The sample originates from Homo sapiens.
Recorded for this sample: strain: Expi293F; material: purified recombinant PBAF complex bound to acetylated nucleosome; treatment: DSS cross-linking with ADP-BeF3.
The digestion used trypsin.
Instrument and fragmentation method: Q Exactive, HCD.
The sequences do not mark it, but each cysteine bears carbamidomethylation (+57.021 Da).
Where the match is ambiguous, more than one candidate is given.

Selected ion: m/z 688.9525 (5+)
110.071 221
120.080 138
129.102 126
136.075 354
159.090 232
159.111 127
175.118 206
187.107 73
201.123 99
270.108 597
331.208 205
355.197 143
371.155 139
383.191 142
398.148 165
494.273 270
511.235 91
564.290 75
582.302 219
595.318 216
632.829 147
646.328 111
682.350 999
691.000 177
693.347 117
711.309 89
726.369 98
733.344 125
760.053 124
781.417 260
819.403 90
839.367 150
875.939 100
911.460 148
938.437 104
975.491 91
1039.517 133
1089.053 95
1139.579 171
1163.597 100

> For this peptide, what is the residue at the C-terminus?
Arginine, i.e. R.

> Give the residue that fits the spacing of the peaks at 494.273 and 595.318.
The two peaks differ by 101.045; this matches threonine (T), residue mass 101.048.

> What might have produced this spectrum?
EMHLAEQVTNNLKELAQQVTPGDIVSTYGVR
Est. probability: 99%

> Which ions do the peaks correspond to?
110.071 Imm-H
136.075 Imm-Y
159.111 int VS-CO
175.118 y1
187.107 int VS
201.123 int VT
270.108 int PGD
331.208 y3
355.197 int VTPG
371.155 int TPGD
383.191 int PGDI
398.148 b3
494.273 y4
511.235 b4
582.302 y11^2
595.318 y5
632.829 y12^2
682.350 y6
693.347 b18^3
711.309 b6
726.369 b19^3
760.053 b20^3
781.417 y7
819.403 b14^2
839.367 b7
875.939 b15^2
911.460 b16^2
938.437 b8
975.491 b17^2
1039.517 b18^2
1089.053 b19^2
1139.579 b20^2
1163.597 y11

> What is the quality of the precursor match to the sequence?
The calculated m/z comes out at 688.9554, for an error of -4.2 ppm.

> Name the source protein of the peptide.
Bromodomain-containing protein 7 (BRD7, Q9NPI1), residues 582 to 612.

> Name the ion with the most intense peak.
That's y6 at m/z 682.350, in other words the last 6 residues (STYGVR), charge 1+.

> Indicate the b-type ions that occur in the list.
b3, b4, b6, b7, b8, b14, b15, b16, b17, b18, b19 and b20.